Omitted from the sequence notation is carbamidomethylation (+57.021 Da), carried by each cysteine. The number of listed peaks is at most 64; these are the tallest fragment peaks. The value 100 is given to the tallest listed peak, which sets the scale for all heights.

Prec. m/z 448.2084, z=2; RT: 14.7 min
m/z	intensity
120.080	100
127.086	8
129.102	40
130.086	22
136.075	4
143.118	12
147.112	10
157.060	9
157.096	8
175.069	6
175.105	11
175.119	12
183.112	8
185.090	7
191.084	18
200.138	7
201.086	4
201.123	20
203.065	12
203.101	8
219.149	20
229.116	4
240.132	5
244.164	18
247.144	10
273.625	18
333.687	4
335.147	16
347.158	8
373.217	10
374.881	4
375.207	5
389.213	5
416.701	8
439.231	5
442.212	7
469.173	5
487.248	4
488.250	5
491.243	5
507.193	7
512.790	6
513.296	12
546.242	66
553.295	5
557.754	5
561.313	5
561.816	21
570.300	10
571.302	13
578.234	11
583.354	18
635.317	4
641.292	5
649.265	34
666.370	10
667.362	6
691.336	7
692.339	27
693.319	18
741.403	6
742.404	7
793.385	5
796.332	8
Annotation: 120.080 imm. F, 175.119 y1, 219.149 a2, 247.144 b2, 335.147 y2, 389.213 b4, 507.193 y4, 578.234 y5, 649.265 y6, 796.332 y7
Proposed sequence: VFAAGDCR
Probability: 99%
Could also be: -
Elemental formula: C37H58N12O12S
Monoisotopic mass: 894.4018 Da
Mass error: +0.5 ppm
Matched intensity: 28%
Bonds covered: 6 of 7
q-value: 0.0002
Taxon: Caenorhabditis elegans
Precursor neutral mass: 894.402 Da

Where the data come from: The sample was obtained from Caenorhabditis elegans. Conditions of this sample: material: embryos; treatment: heat stress (26 °C); extract: GFP-Trap immunoprecipitation. Protein digestion was performed with trypsin. Instrument: Orbitrap Exploris 480; fragmentation: HCD.